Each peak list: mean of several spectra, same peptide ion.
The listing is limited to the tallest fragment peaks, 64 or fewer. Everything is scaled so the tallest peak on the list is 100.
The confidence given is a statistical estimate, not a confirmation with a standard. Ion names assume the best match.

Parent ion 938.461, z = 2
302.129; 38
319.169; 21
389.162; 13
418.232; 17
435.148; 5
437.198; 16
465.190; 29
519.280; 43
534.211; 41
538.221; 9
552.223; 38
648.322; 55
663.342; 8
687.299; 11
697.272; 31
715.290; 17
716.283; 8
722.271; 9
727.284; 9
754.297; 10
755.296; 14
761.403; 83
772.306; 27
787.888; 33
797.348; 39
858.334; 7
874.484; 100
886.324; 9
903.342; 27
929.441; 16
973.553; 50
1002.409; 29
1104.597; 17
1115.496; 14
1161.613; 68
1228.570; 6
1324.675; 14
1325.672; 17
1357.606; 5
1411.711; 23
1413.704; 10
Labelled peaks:
* 319.17 = y3
* 418.23 = y4
* 519.28 = y5
* 648.32 = y6
* 761.40 = y7
* 874.48 = y8
* 973.55 = y9
* 1104.60 = y10
* 1161.61 = y11
* 1324.68 = y12
* 1411.71 = y13
* 787.89 = y14 2+
* 302.13 = b3
* 465.19 = b4
* 552.22 = b5
* 715.29 = b6
* 772.31 = b7
* 903.34 = b8
* 1002.41 = b9
* 1115.50 = b10
* 1228.57 = b11
* 1357.61 = b12
* 534.21 = b5-H2O
* 697.27 = b6-H2O
* 754.30 = b7-H2O
* 437.20 = a4
* 929.44 = p-H2O 2+
* 716.28 = b6 M+1
* 1325.67 = y12 M+1
Assignment: SDVYSYGMVLLETVSGR
Estimated probability: 0.99
Calculated monoisotopic mass: 1874.9084 Da | Intensity explained: 86% | Stretches of unproven order: S1-V3, S15-R17

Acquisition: Taxonomy: Zea mays. Acquired with CID fragmentation.